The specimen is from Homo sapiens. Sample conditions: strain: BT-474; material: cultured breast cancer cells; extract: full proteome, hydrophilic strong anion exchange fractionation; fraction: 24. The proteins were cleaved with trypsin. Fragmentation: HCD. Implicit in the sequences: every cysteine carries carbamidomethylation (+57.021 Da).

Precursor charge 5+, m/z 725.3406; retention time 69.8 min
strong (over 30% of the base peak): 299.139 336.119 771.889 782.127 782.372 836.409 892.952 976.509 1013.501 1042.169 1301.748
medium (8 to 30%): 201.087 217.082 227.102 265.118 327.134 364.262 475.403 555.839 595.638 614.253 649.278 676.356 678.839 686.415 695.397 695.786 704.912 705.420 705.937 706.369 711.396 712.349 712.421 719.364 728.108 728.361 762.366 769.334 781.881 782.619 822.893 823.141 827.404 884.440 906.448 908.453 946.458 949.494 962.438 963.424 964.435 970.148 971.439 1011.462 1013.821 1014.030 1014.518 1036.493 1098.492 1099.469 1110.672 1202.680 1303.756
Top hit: (carb)-EYYSEADASHCIQQILESVNHCHLNGIVHR, probability 90%
Elemental formula: C153H232N48O51S2 | Monoisotopic mass: 3621.6477 Da | Error: +5.2 ppm | Cleavages seen: 11 of 29 | Observed mass: 3621.667 Da | Residues whose order the peaks leave open: E1-Y2, S4-E5, D7-A8, S9-Q14, S18-V19, N20-L24, N25-R30
Assigned peaks:
y6 695.397
y11 2+ 678.839
y13 2+ 771.889
y14 2+ 836.409
y15 2+ 892.952
y15 3+ 595.638
y16 2+ 949.494
y22 3+ 884.440
y24 3+ 946.458
y25 3+ 970.148
y27 3+ 1042.169
b2 336.119
y14-H2O 2+ 827.404